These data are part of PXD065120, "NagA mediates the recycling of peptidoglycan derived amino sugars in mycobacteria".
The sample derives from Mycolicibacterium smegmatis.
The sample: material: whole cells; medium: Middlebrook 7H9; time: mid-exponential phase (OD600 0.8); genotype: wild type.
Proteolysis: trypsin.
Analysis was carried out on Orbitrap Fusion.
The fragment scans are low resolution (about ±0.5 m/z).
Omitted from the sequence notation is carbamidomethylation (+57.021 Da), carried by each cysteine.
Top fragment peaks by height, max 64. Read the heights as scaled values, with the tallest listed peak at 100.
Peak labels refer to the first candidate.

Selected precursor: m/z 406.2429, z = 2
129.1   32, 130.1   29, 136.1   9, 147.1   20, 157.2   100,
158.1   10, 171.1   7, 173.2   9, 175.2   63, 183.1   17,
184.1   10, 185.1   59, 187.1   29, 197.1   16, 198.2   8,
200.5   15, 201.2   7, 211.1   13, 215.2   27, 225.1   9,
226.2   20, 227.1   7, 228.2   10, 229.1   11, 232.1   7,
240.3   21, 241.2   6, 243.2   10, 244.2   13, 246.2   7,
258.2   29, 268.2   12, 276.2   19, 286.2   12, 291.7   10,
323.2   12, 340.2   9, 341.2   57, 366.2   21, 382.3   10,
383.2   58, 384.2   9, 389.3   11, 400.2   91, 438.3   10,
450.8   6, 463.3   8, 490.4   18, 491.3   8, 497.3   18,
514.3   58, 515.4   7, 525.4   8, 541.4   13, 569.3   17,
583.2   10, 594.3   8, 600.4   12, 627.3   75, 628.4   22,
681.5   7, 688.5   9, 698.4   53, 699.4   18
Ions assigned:
y1+ +R	175.2
y3+ +PQ	400.2
y4+ +N	514.3
y5+ +L	627.3
y6+ +A	698.4
b2+ +LA	185.1
y2-NH3+	286.2
y3-NH3+	383.2
y4-NH3+	497.3
y6-NH3+	681.5
a2+	157.2
y3-NH3+ iso1	384.2
y4+ iso1	515.4
y5+ iso1	628.4
y6+ iso1	699.4
Best match: LALNPQR
Match probability: 99%
Theoretical neutral mass: 810.4712 Da
Error: +0.1 ppm
Explained intensity: 48%
Bonds covered: 5 of 6
Protein match: Gamma-glutamyl phosphate reductase (proA, A0R115)
Position in protein: 88-94
Protein's organism: Mycolicibacterium smegmatis
Order not shown by the fragments: P5-Q6